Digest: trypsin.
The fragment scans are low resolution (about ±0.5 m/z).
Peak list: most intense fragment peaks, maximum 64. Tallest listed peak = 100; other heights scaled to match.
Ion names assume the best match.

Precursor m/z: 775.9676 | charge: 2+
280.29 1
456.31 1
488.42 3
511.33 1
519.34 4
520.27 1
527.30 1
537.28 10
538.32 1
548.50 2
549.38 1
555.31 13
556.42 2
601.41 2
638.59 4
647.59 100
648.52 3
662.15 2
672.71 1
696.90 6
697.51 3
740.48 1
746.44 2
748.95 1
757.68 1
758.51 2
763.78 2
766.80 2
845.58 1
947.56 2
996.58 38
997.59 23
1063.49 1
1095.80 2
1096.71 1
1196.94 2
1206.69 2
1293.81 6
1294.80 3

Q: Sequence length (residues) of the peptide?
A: The peptide is 15 residues long.

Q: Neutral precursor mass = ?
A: Evaluating 2 × (m/z − 1.00728) gives 1549.921 Da.

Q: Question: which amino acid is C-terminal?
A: The residue is arginine (R).

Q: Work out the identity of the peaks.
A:
488.42,y4+
996.58,y9+
1293.81,y12+
647.59,y12++
696.90,y13++
555.31,b6+
638.59,y12-H2O++
537.28,b6-H2O+
538.32,b6-H2O+ 13C
556.42,b6+ 13C
997.59,y9+ 13C
1294.80,y12+ 13C

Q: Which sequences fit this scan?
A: GTVPTVPNLALSILR
Match confidence: 99%

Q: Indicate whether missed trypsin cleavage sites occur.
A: No missed sites.

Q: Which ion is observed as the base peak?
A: Ion y12++ is the peak at m/z 647.59: the last 12 residues (PTVPNLALSILR), charge 2+.

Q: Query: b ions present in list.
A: b6.

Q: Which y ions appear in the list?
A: y4, y9, y12 and y13.